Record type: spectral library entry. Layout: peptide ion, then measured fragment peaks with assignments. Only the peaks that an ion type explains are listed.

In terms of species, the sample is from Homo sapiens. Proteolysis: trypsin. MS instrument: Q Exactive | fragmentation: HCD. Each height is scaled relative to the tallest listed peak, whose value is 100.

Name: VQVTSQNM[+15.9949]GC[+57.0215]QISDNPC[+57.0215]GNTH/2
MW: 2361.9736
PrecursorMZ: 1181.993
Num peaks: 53
110.071 4 H immonium
156.077 16 y_1
201.123 6 int VT
211.108 6 b_2-NH3
228.134 53 b_2
239.114 3 y_2-H2O
257.124 10 y_2
327.202 17 b_3
371.167 4 y_3
410.239 3 b_4-H2O
416.214 3 int QVTS
428.189 20 y_4
428.249 10 b_4
429.155 4 int NPC[+57.0215]G
497.271 4 b_5-H2O
515.283 3 b_5
530.203 3 int PC[+57.0215]GNT
588.218 7 y_5
625.330 4 b_6-H2O
643.341 5 b_6
667.261 6 y_6-H2O
668.243 5 y_6-NH3
685.271 100 y_6
740.354 4 b_7-NH3
757.384 5 b_7
781.298 4 y_7-H2O
782.289 6 y_7-NH3
799.313 37 y_7
860.830 3 y_15 2+
887.396 3 b_8-NH3
904.420 6 b_8
914.341 18 y_8
983.362 8 y_9-H2O
984.347 10 y_9-NH3
1001.372 86 y_9
1097.437 3 y_10-NH3
1114.455 22 y_10
1224.509 3 y_11-H2O
1225.489 11 y_11-NH3
1242.512 8 y_11
1249.524 5 b_11
1345.583 4 b_12-NH3
1362.611 6 b_12
1402.541 7 y_12
1442.538 4 y_13-NH3
1459.565 29 y_13
1542.598 5 y_14-CH4SO
1606.600 10 y_14
1656.646 7 y_15-CH4SO
1720.644 11 y_15
1831.686 3 y_16-NH3
1935.740 6 y_17
2036.787 3 y_18
Certainty: 0.99

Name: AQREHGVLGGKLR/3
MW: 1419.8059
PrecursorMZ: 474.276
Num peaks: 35
101.071 3 Q immonium
102.055 3 E immonium
110.071 10 H immonium
175.119 19 y_1
186.124 3 int GK
237.163 3 y_4 2+
265.674 4 y_5 2+
288.202 3 y_2
311.656 16 b_5 2+
322.216 10 y_6 2+
331.160 4 b_6-H2O 2+
340.167 100 b_6 2+
356.203 2 b_3
356.228 3 int LGGK
380.696 3 b_7-H2O 2+
389.701 37 b_7 2+
416.296 2 y_3
446.245 7 b_8 2+
457.250 4 a_4
468.269 4 precursor-H2O 3+
485.246 4 b_4
513.312 6 y_5-NH3
530.340 83 y_5
602.849 3 y_11-NH3 2+
611.363 5 y_11 2+
622.305 10 b_5
626.397 7 y_6-NH3
643.423 80 y_6
651.330 3 a_6
675.389 4 y_12 2+
679.325 30 b_6
742.492 11 y_7
750.399 11 a_7
778.393 16 b_7
799.512 18 y_8
Certainty: 0.99

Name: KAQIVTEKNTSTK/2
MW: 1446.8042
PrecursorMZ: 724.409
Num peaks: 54
101.108 6 a_1
129.102 49 y_1-H2O
130.086 5 y_1-NH3
147.113 10 y_1
182.129 6 b_2-H2O
200.103 18 int AQ
200.139 12 b_2
214.155 8 int QI-CO
242.150 10 int QI
248.160 16 y_2
310.187 16 b_3-H2O
311.171 12 b_3-NH3
313.186 14 int AQI
328.197 24 b_3
335.192 14 y_3
341.218 5 int QIV
412.256 4 int AQIV
413.286 19 a_4
423.271 5 b_4-H2O
424.254 8 b_4-NH3
436.240 11 y_4
441.281 27 b_4
512.355 11 a_5
523.323 4 b_5-NH3
540.349 28 b_5
550.282 20 y_5
560.813 5 y_10 2+
615.837 18 y_11-H2O 2+
616.331 26 y_11-NH3 2+
624.842 20 y_11 2+
641.397 6 b_6
642.348 5 b_12-H2O 2+
651.355 5 b_12 2+
660.362 34 y_12 2+
678.377 21 y_6
715.403 34 precursor-H2O 2+
715.898 37 precursor-NH3 2+
770.440 9 b_7
807.418 21 y_7
890.457 10 y_8-H2O
898.535 8 b_8
908.466 83 y_8
989.523 8 y_9-H2O
990.508 4 y_9-NH3
1007.534 100 y_9
1102.612 5 y_10-H2O
1113.624 6 b_10
1120.618 53 y_10
1200.655 6 b_11
1231.654 8 y_11-NH3
1248.677 18 y_11
1301.699 5 b_12
1302.684 5 y_12-NH3
1319.715 27 y_12
Certainty: 0.99

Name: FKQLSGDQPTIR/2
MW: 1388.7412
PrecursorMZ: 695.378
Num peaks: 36
101.071 13 Q immonium
120.081 13 F immonium
175.119 17 y_1
187.144 10 int TI-CO
197.128 7 int TI-H2O
214.155 7 int QL-CO
215.139 8 int TI
242.150 7 int QL
258.160 5 b_2-H2O
259.144 5 b_2-NH3
260.088 3 int SGD
276.170 46 b_2
386.218 8 b_3-H2O
404.229 42 b_3
469.276 5 y_4-NH3
486.303 24 y_4
489.318 4 a_4
517.312 10 b_4
548.790 15 y_10-H2O 2+
596.350 5 y_5-H2O
597.335 6 y_5-NH3
604.344 4 b_5
613.333 3 y_11-NH3 2+
614.361 58 y_5
621.843 21 y_11 2+
686.371 4 precursor-H2O 2+
686.867 5 precursor-NH3 2+
729.388 6 y_6
776.388 5 b_7
786.409 38 y_7
855.435 3 y_8-H2O
873.441 98 y_8
986.525 92 y_9
1096.572 12 y_10-H2O
1097.559 30 y_10-NH3
1114.583 100 y_10
Certainty: 0.99

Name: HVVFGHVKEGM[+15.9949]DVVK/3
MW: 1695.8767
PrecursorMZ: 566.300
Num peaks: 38
110.071 100 H immonium
129.102 40 y_1-H2O
130.086 21 y_1-NH3
147.113 33 y_1
209.140 78 a_2
228.171 5 y_2-H2O
237.134 60 b_2
246.181 19 y_2
318.192 9 b_3-H2O
336.202 9 b_3
339.179 40 b_6 2+
345.249 9 y_3
388.713 5 b_7 2+
441.224 11 int VFGH
461.239 6 y_8 2+
510.773 5 y_9 2+
512.298 7 a_5
540.292 30 b_5
544.966 27 precursor-CH4SO 3+
600.336 6 y_6-CH4SO
649.353 15 a_6
664.333 9 y_6
676.823 13 b_12 2+
677.355 18 b_6
681.347 9 y_12 2+
698.882 25 y_13-CH4SO 2+
726.359 8 b_13 2+
729.377 12 y_7-CH4SO
730.880 32 y_13 2+
748.418 15 y_14-CH4SO 2+
775.364 8 y_7-H2O
776.427 8 b_7
780.415 15 y_14 2+
793.374 18 y_7
857.471 21 y_8-CH4SO
921.469 26 y_8
956.543 6 y_9-CH4SO
1020.537 8 y_9
Certainty: 0.99

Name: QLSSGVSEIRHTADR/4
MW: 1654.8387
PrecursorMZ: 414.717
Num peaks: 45
101.071 3 a_1
102.055 6 E immonium
110.071 3 H immonium
112.087 3 R-NH3 immonium
145.060 2 int SG
147.076 11 int SS-CO
157.061 3 int SS-H2O
175.071 5 int SS
175.119 26 y_1
189.087 3 int SE-CO
214.082 5 int SSG-H2O
214.155 7 a_2
217.082 3 int SE
224.139 6 b_2-H2O
225.123 5 b_2-NH3
232.092 2 int SSG
242.149 2 b_2
290.145 2 y_2
311.171 2 b_3-H2O
312.155 3 b_3-NH3
361.183 5 y_3
362.187 5 y_9 3+
378.198 4 y_6 2+
425.735 3 y_7-H2O 2+
426.229 2 y_7-NH3 2+
434.741 30 y_7 2+
455.224 21 b_5-H2O
462.230 6 y_4
473.234 3 b_5
486.268 3 int SEIR
490.255 3 y_8-H2O 2+
499.262 13 y_8 2+
533.772 11 y_9-H2O 2+
542.777 100 y_9 2+
554.293 3 b_6-H2O
581.279 2 y_5-H2O
592.312 12 y_10 2+
599.287 7 y_5
611.818 4 y_11-H2O 2+
620.822 35 y_11 2+
655.335 4 y_12-H2O 2+
655.828 2 y_12-NH3 2+
664.336 13 y_12 2+
707.855 6 y_13 2+
738.363 2 y_6-NH3
Certainty: 0.99